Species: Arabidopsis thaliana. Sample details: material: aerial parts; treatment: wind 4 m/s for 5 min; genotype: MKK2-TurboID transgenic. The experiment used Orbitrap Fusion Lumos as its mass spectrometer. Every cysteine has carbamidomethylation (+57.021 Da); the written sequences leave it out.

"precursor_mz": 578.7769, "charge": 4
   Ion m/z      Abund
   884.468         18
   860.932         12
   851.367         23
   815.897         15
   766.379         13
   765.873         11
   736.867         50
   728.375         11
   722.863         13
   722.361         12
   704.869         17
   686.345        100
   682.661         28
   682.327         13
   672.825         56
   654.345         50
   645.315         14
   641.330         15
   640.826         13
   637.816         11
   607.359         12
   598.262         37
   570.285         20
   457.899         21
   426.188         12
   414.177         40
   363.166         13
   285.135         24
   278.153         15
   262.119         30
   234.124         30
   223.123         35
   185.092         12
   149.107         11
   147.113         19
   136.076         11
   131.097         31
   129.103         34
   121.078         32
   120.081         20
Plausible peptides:
1) FHEPSPSSVGQM(ox)QGVDHVVMK [near certain]
Elemental formula: C99H154N28O32S2
Share of listed intensity explained: 41%
Backbone bonds with an ion: 10 of 20
Residues whose order the peaks leave open: F1-H2, P4-S5, P6-S7, G10-Q13, G14-V15, D16-V19
Fragment annotation:
* 672.825 = y(12)++
* 414.177 = b(3)+
* 598.262 = b(5)+
* 129.103 = y(1)-H2O+
* 285.135 = b(2)+
* 851.367 = b(8)-H2O+
* 120.081 = Imm-F
* 147.113 = y(1)+
* 884.468 = y(8)+
* 278.153 = y(2)+
* 641.330 = y(12)-CH4SO++ M+1
* 640.826 = y(12)-CH4SO++
* 766.379 = y(14)++ M+1
* 722.863 = y(13)++ M+1
* 722.361 = y(13)++
* 426.188 = b(8)-H2O++
* 728.375 = y(6)+
* 765.873 = y(14)++